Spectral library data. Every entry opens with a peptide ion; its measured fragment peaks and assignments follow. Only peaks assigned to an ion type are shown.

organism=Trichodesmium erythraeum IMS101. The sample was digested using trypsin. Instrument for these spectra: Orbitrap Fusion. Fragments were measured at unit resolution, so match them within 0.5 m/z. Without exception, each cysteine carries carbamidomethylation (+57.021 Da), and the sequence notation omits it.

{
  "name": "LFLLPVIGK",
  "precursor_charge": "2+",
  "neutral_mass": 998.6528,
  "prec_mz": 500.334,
  "masses": [129.07,146.96,233.06,261.09,317.18,513.22,514.32,626.26,627.36,739.32],
  "heights": [142,128,737,654,725,999,139,539,180,243],
  "assignment": ["y1-H2O","y1","a2","b2","y3","y5","y5 13C","y6","y6 13C","y7"]
}
Estimated confidence: high